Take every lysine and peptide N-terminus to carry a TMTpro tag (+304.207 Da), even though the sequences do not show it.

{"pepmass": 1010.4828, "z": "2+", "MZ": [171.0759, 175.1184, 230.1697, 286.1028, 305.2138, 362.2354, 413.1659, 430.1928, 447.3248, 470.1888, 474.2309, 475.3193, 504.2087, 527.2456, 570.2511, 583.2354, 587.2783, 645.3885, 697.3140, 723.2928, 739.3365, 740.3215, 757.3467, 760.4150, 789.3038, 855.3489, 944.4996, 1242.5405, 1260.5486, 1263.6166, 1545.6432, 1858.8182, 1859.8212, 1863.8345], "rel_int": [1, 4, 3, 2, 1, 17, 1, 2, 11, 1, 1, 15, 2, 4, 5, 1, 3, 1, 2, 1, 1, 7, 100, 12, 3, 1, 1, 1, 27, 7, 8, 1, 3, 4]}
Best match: GIP(+15.99)GDP(+15.99)AFGDP(+15.99)GP(+15.99)P(+15.99)GER - 75%
Measured neutral mass: 2018.951 Da
Fragment assignments:
- 171.0759: internal-P(+15.99)G
- 175.1184: y1
- 286.1028: internal-P(+15.99)GD
- 305.2138: intact tag
- 362.2354: b1
- 413.1659: internal-P(+15.99)P(+15.99)GE
- 447.3248: a2
- 470.1888: internal-P(+15.99)GDP(+15.99)A
- 474.2309: y4
- 475.3193: b2
- 504.2087: internal-P(+15.99)AFGD
- 570.2511: y5-NH3
- 583.2354: internal-P(+15.99)GP(+15.99)P(+15.99)GE
- 587.2783: y5
- 645.3885: b4
- 739.3365: y7-H2O
- 740.3215: y7-NH3
- 757.3467: y7
- 760.4150: b5
- 855.3489: y8-NH3
- 944.4996: b7
- 1242.5405: y12-H2O
- 1260.5486: y12
- 1263.6166: b10
- 1545.6432: y15

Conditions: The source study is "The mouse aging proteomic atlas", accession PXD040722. organism=Mus musculus. The sample: strain: C57BL/6J; genotype: wild type; mixed in run: ages 6, 15, 24 and 30 months. Protease for the digest: trypsin. MS instrument: Orbitrap Fusion Lumos.